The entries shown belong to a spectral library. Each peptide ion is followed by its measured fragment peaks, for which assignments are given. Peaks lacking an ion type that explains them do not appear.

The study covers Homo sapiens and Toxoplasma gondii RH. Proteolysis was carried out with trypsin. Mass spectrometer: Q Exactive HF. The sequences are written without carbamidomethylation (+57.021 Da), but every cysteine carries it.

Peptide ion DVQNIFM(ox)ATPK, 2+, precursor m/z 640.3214
m=187.11 h=25 "a(2)+"
m=244.17 h=22 "y(2)+"
m=345.21 h=39 "y(3)+"
m=524.27 h=32 "y(9)-H2O++"
m=646.36 h=53 "y(6)-CH4SO+"
m=692.34 h=33 "y(6)-H2O+"
m=710.36 h=100 "y(6)+"
m=823.43 h=47 "y(7)+"
m=873.48 h=44 "y(8)-CH4SO+"
m=937.48 h=92 "y(8)+"
m=1047.53 h=66 "y(9)-H2O+"
m=1065.53 h=29 "y(9)+"
Assignment confidence: 0.99

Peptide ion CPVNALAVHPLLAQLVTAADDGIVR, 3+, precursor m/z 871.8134
m=110.07 h=2 "immonium H"
m=175.12 h=3 "y(1)+"
m=183.15 h=2 "PL-CO internal"
m=201.12 h=2 "VT internal"
m=211.14 h=3 "PL internal"
m=308.17 h=2 "AVH internal"
m=311.17 h=3 "PVN internal"
m=313.19 h=2 "LAQ internal"
m=357.16 h=11 "b(3)+"
m=444.29 h=16 "y(4)+"
m=542.24 h=5 "b(5)+"
m=559.32 h=10 "y(5)+"
m=638.30 h=5 "b(6)-NH3+"
m=655.32 h=5 "b(6)+"
m=745.37 h=10 "y(7)+"
m=808.42 h=17 "b(8)-NH3+"
m=816.43 h=22 "y(8)+"
m=886.50 h=7 "y(17)-NH3++"
m=917.47 h=100 "y(9)+"
m=962.49 h=25 "b(9)+"
m=1016.54 h=67 "y(10)+"
m=1129.63 h=43 "y(11)+"
m=1257.67 h=28 "y(12)+"
m=1328.72 h=49 "y(13)+"
m=1441.79 h=43 "y(14)+"
m=1651.94 h=85 "y(16)+"
Assignment confidence: 0.99

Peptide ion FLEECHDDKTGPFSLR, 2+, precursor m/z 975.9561
m=175.12 h=4 "y(1)+"
m=233.17 h=6 "a(2)+"
m=261.16 h=5 "b(2)+"
m=390.20 h=4 "b(3)+"
m=619.36 h=5 "y(5)+"
m=636.82 h=20 "y(11)++"
m=676.38 h=39 "y(6)+"
m=707.83 h=10 "y(12)-H2O++"
m=716.83 h=31 "y(12)++"
m=772.35 h=15 "y(13)-H2O++"
m=777.43 h=46 "y(7)+"
m=781.36 h=26 "y(13)++"
m=788.34 h=8 "a(6)+"
m=816.34 h=8 "b(6)+"
m=836.87 h=21 "y(14)-H2O++"
m=845.88 h=47 "y(14)++"
m=902.41 h=27 "y(15)++"
m=905.52 h=68 "y(8)+"
m=931.36 h=19 "b(7)+"
m=966.95 h=44 "precursor-H2O++"
m=1020.55 h=73 "y(9)+"
m=1046.38 h=17 "b(8)+"
m=1135.57 h=100 "y(10)+"
m=1272.64 h=69 "y(11)+"
m=1432.66 h=42 "y(12)+"
Assignment confidence: 0.99

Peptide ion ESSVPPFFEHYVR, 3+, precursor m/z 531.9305
m=110.07 h=3 "immonium H"
m=120.08 h=9 "immonium F"
m=136.08 h=5 "immonium Y"
m=175.12 h=8 "y(1)+"
m=245.13 h=5 "PF internal"
m=425.71 h=5 "y(6)++"
m=437.25 h=4 "y(3)+"
m=499.25 h=11 "y(7)++"
m=547.78 h=46 "y(8)++"
m=574.31 h=20 "y(4)+"
m=596.30 h=43 "y(9)++"
m=703.36 h=23 "y(5)+"
m=850.42 h=64 "y(6)+"
m=997.49 h=60 "y(7)+"
m=1094.54 h=100 "y(8)+"
Assignment confidence: 0.99

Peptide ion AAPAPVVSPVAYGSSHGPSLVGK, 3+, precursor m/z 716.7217
m=197.13 h=12 "PV internal"
m=240.13 h=8 "b(3)+"
m=296.20 h=8 "PVV internal"
m=383.23 h=10 "PVVS internal"
m=630.32 h=14 "y(13)++"
m=657.39 h=26 "y(7)+"
m=728.38 h=78 "y(15)++"
m=771.90 h=59 "y(16)++"
m=794.45 h=13 "y(8)+"
m=821.43 h=44 "y(17)++"
m=881.48 h=10 "y(9)+"
m=919.50 h=29 "y(19)++"
m=968.52 h=11 "y(10)+"
m=1025.54 h=69 "y(11)+"
m=1170.60 h=9 "y(12)-H2O+"
m=1188.60 h=75 "y(12)+"
m=1259.64 h=76 "y(13)+"
m=1455.77 h=100 "y(15)+"
m=1542.78 h=57 "y(16)+"
Assignment confidence: 0.99